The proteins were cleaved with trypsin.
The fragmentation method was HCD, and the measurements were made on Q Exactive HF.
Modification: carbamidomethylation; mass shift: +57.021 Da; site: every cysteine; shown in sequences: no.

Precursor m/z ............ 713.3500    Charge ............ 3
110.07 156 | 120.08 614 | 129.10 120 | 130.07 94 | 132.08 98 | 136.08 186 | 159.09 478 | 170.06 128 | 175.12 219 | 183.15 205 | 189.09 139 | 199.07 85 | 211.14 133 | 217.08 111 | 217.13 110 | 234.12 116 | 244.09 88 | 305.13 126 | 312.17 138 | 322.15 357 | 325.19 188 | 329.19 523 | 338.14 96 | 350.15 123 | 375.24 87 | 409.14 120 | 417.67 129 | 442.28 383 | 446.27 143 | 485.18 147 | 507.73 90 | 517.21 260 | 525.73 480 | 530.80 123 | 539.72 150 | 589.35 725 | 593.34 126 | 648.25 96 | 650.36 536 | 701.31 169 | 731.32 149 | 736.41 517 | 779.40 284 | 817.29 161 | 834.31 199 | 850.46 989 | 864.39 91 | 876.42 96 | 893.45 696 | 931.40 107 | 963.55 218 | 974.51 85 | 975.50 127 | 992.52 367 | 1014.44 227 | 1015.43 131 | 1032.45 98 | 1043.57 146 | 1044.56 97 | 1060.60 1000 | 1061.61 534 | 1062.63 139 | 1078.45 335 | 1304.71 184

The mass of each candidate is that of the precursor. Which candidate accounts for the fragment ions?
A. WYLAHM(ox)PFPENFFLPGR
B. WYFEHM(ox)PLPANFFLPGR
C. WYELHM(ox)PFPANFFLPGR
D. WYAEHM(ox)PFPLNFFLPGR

Selected: D, WYAEHM(ox)PFPLNFFLPGR.

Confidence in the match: very high, 99%
Peak labels:
- 110.07: imm. H
- 120.08: imm. F
- 136.08: imm. Y
- 159.09: imm. W
- 175.12: y1
- 183.15: internal PL-CO
- 211.14: internal PL
- 312.17: y3-NH3
- 322.15: a2
- 325.19: internal PLN
- 329.19: y3
- 338.14: internal AEH
- 350.15: b2
- 417.67: b6²⁺
- 442.28: y4
- 485.18: internal AEHM(ox)
- 530.80: y9²⁺
- 539.72: b8²⁺
- 589.35: y5
- 736.41: y6
- 850.46: y7
- 963.55: y8
- 1014.44: b8-CH4SO
- 1043.57: y9-NH3
- 1060.60: y9
- 1078.45: b8
- 1304.71: y11
Probable second peptide in the scan: DTTGENIAETLVNEGFATVR (3+, m/z 713.02): b2 217.08, y3 375.24, y4 446.27, y5 593.34, y6 650.36, b7 731.32, y7 779.40, y8 893.45, b9 931.40, y9 992.52, b10 1032.45